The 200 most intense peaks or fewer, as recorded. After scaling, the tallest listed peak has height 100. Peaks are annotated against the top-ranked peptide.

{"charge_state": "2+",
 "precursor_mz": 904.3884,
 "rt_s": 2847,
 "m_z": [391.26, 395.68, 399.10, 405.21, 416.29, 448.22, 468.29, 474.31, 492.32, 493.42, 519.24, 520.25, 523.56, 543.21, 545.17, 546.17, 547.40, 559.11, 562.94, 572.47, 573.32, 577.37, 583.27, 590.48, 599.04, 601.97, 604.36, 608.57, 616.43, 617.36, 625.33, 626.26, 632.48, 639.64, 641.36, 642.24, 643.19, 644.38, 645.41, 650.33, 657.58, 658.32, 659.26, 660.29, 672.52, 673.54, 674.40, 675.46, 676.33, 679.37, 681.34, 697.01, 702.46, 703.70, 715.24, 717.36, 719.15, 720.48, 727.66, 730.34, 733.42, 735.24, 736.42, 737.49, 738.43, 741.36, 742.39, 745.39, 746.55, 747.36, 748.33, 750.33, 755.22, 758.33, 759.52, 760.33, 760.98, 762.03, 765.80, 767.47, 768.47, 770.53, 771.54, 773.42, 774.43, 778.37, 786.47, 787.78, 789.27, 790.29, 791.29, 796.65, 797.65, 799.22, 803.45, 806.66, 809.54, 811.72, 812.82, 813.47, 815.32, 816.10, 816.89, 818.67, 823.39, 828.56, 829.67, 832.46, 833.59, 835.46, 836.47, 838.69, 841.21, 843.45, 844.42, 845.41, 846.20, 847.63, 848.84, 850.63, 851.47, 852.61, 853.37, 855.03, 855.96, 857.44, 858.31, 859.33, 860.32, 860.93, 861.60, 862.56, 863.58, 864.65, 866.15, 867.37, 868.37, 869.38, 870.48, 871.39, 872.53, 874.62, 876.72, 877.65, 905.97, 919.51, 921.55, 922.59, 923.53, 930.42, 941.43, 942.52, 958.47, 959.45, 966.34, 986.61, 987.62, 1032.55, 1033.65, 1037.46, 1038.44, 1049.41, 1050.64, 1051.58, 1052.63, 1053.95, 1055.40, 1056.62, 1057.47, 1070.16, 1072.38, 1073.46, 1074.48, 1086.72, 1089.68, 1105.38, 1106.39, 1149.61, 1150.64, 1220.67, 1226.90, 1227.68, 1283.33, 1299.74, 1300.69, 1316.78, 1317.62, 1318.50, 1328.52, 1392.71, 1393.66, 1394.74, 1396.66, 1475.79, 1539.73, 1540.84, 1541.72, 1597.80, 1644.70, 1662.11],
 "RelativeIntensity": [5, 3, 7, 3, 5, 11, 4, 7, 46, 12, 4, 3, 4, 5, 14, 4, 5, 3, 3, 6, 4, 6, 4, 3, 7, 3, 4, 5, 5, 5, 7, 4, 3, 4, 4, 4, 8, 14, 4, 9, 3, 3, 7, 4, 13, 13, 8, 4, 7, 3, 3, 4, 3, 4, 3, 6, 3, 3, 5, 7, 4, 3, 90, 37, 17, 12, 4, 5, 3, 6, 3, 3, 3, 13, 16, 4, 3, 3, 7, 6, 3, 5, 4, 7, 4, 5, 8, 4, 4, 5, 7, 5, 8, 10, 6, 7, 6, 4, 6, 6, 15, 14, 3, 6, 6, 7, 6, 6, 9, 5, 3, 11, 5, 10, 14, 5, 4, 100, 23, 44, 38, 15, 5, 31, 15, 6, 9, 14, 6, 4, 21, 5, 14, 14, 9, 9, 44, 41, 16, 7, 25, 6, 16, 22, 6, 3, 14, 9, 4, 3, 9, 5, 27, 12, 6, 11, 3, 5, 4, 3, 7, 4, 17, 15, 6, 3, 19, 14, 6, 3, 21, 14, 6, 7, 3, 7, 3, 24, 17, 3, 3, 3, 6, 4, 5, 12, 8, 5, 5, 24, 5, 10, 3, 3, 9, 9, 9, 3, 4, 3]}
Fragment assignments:
492.32: y4
736.42: y6
850.63: y7
921.55: y8
1050.64: y9
1149.61: y10
1392.71: y11
1539.73: y12
847.63: y14++
416.29: b4
659.26: b5
758.33: b6
958.47: b8
1072.38: b9
474.31: y4-H2O
832.46: y7-H2O
1032.55: y9-H2O
641.36: b5-H2O
642.24: b5-NH3
741.36: b6-NH3
941.43: b8-NH3
1055.40: b9-NH3
1644.70: b14-NH3
730.34: a6
493.42: y4 isotope
660.29: b5 isotope
737.49: y6 isotope
742.39: b6-NH3 isotope
922.59: y8 isotope
942.52: b8-NH3 isotope
959.45: b8 isotope
1033.65: y9-H2O isotope
1073.46: b9 isotope
1150.64: y10 isotope
1393.66: y11 isotope
1540.84: y12 isotope
Proposed sequence: NPGFY(ph)VEANPM(ox)PTFK (confidence 0.99)
Modified residues: phosphorylation on Y5 and oxidation on M11; Monoisotopic mass: 1806.7688 Da; Error: -3.6 ppm; Bonds covered: 9 of 14; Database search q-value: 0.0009; Observed mass: 1806.762 Da; Stretches of unproven order: P2-G3, P10-M11, P12-K15

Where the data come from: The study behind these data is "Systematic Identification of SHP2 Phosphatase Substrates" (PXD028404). Derived from Homo sapiens. Sample details: strain: HEK293 SHP2 knockout; material: cells; genotype: SHP2 C459S/D425A substrate-trapping mutant; treatment: EGF; extract: global, PT66 phosphotyrosine antibody and PolyMAC enrichment. The proteins underwent trypsin digestion. Spectra were acquired by CID fragmentation; the instrument was LTQ Orbitrap Velos. Fragments were measured at unit resolution, so match them within 0.5 m/z.